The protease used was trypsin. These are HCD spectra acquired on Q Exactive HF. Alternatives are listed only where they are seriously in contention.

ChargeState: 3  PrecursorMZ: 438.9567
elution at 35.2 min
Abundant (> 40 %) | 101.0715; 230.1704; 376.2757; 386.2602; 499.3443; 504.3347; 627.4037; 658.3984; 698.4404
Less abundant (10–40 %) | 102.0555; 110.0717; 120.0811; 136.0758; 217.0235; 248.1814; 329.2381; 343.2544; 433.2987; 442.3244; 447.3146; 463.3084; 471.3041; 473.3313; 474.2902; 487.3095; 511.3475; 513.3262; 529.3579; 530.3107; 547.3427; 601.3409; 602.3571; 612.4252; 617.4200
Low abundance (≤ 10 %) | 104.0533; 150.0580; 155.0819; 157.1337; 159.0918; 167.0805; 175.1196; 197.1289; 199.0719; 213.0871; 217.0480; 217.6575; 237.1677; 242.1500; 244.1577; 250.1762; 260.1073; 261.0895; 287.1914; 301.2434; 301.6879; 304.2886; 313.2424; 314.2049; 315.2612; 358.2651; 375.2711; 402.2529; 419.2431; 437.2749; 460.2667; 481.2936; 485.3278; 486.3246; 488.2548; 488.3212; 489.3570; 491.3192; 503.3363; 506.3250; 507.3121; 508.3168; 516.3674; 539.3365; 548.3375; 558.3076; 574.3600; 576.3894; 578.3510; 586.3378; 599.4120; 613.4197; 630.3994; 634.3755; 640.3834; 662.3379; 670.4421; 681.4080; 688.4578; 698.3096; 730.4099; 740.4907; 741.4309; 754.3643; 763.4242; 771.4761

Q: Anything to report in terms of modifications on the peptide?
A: Yes; a TMT 6/10/11-plex tag on the N-terminus and a TMT 6/10/11-plex tag on K8.

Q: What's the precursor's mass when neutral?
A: 1313.848 Da, the result of (m/z minus 1.00728) times 3.

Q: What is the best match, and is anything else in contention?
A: [TMT6plex]-GVIQAIQK[TMT6plex] (confidence 99%)

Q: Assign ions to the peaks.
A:
- 376.2757: y1
- 504.3347: y2
- 617.4200: y3
- 688.4578: y4
- 287.1914: b1
- 386.2602: b2
- 499.3443: b3
- 627.4037: b4
- 698.4404: b5
- 486.3246: y2-H2O
- 487.3095: y2-NH3
- 244.1577: y2-NH3++
- 599.4120: y3-H2O
- 670.4421: y4-H2O
- 506.3250: y7-NH3++
- 681.4080: b5-NH3
- 358.2651: a2
- 101.0715: immonium Q
- 230.1704: cleaved tag

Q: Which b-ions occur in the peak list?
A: b1, b2, b3, b4 and b5.